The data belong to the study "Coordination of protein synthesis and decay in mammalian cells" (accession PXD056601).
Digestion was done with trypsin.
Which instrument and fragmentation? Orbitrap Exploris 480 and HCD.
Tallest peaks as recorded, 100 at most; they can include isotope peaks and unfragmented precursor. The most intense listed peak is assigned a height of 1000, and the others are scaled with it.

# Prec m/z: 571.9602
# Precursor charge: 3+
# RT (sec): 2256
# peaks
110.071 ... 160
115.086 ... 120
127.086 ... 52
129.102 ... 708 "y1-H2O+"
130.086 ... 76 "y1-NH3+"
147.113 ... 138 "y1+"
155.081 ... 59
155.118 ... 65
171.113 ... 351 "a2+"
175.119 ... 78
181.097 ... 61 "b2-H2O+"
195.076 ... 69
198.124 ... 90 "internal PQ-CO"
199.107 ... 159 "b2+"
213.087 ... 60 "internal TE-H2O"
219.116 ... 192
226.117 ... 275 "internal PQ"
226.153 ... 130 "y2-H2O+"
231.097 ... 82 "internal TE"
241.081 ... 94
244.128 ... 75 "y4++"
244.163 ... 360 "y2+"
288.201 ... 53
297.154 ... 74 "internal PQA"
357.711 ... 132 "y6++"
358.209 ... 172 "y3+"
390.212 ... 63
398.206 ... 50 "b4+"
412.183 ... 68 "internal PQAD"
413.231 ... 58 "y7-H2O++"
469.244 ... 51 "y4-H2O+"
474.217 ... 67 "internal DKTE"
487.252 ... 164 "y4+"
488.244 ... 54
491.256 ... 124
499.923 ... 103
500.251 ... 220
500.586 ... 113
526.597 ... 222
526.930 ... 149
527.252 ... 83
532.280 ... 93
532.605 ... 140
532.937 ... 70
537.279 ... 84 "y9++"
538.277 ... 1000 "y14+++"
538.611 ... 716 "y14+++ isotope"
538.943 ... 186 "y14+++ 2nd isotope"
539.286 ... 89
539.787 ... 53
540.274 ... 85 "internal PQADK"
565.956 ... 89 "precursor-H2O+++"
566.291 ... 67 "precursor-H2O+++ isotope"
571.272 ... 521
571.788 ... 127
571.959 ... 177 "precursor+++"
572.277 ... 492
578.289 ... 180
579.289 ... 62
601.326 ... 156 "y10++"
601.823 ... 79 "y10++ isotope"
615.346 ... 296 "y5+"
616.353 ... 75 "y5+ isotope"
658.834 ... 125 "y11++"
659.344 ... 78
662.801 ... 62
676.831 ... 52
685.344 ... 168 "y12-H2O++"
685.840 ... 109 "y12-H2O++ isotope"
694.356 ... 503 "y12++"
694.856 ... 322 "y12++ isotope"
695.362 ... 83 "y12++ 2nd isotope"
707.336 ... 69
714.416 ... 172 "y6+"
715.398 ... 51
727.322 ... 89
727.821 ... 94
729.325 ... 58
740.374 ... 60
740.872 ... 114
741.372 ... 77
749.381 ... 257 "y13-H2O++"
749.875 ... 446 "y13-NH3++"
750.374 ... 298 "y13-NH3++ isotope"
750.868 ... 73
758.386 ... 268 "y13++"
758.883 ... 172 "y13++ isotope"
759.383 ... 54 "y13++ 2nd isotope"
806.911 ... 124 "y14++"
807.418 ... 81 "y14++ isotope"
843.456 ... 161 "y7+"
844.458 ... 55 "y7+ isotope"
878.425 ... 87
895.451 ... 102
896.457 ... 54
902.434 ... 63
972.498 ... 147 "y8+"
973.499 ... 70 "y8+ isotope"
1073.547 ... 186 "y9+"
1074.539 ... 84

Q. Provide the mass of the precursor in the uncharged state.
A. The neutral mass is 1712.859 Da, from (m/z − 1.00728) × 3.

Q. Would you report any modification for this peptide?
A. No.

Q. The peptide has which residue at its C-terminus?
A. K, lysine.

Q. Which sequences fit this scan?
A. TPQADKTEEVKENPK (99%)
Looks chimeric with: EEEMRDTNESTNTR (3+, m/z 571.25): 175.12 y1+ | 390.21 y3+ | 491.26 y4+ | 578.29 y5+ | 707.34 y6+